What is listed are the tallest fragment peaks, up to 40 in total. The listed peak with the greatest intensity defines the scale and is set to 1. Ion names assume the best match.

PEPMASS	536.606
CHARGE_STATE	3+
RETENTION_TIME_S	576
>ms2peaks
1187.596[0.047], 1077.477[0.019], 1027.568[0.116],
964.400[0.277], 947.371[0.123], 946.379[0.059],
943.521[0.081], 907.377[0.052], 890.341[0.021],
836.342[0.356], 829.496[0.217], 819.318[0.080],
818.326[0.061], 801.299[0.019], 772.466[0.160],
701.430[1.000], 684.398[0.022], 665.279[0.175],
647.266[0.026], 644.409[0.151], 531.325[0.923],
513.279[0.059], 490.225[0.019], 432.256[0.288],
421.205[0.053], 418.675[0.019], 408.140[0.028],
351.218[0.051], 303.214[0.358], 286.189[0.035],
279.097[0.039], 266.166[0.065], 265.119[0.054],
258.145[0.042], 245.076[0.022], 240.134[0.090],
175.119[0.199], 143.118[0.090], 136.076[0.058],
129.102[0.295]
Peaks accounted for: imm. Y (136.076), y(1) (175.119), b(2)-H2O (240.134), DE internal (245.076), b(2) (258.145), y(4)(2+) (266.166), YD internal (279.097), y(2)-NH3 (286.189), y(2) (303.214), y(6)(2+) (351.218), EYD internal (408.140), b(7)(2+) (418.675), b(3) (421.205), y(3) (432.256), y(4) (531.325), y(5) (644.409), b(5)-H2O (647.266), b(5) (665.279), y(6)-NH3 (684.398), y(6) (701.430), y(7) (772.466), b(7)-H2O (818.326), b(7)-NH3 (819.318), y(8) (829.496), b(7) (836.342), b(8) (907.377), b(9)-NH3 (947.371), b(9) (964.400), b(10) (1077.477), y(11) (1187.596)
Best match: KEYDENGAGIVEKR - 99%
Elemental formula: C68H110N20O25; Calculated mass: 1606.7951 Da; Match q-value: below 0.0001; Taxon: Sordaria macrospora; Stretches of unproven order: K1-E2, D4-E5

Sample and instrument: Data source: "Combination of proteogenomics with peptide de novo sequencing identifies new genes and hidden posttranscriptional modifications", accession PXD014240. Sample organism: Sordaria macrospora. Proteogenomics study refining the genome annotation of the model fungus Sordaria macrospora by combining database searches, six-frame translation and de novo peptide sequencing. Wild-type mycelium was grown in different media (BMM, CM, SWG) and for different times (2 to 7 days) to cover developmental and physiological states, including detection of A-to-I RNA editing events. Conditions of this sample: strain: R19027 (wild type); genotype: wild type; genome: PRJNA391581; material: mycelium; time: 7 days; medium: BMM liquid medium; method: trypsin digestion, pH 8. The protease used was trypsin.